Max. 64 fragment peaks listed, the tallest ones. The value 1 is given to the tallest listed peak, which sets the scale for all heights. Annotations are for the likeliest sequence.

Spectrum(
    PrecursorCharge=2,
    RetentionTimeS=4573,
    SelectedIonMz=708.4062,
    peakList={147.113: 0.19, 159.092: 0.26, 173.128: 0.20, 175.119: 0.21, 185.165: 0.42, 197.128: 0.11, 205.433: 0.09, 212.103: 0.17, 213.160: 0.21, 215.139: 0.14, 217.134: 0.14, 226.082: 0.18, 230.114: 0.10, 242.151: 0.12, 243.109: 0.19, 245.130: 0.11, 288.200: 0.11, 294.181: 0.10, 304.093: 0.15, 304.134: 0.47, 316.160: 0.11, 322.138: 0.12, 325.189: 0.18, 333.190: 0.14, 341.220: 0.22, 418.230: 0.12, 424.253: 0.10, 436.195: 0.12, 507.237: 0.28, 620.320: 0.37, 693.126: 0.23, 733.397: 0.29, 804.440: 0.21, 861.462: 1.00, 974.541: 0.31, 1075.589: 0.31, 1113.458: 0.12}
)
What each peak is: 175.119 = y1 +R, 436.195 = y3 +TC[Carbamidomethyl], 507.237 = y4 +A, 620.320 = y5 +L, 733.397 = y6 +L, 804.440 = y7 +A, 861.462 = y8 +G, 974.541 = y9 +L, 1075.589 = y10 +T, 213.160 = b2 +VL, 341.220 = b3 +Q, 424.253 = b4-H2O, 185.165 = a2, 197.128 = TL-H2O internal, 212.103 = QT-H2O internal, 215.139 = TL internal, 230.114 = QT internal, 242.151 = LQ internal
Likeliest peptide: VLQTLGALLATC[Carbamidomethyl]R 99%
PTMs: carbamidomethylation on C12
Molecular formula: C61H110N18O18S
Calculated monoisotopic mass: 1414.7966 Da
Precursor mass error: +0.9 ppm
Matched intensity: 59%
Source protein: Nucleotide exchange factor SIL1 (SIL1, Q32KV6)
Precursor neutral mass: 1414.798 Da
Stretches of unproven order: V1-L2, T11-C12

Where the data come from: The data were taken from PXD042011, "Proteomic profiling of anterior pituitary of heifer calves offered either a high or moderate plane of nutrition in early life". Biological source: Bos taurus. Recorded for this sample: material: anterior pituitary; time: 21 weeks of age. Digestion enzyme: trypsin. How were the spectra acquired? On Q Exactive HF, using HCD.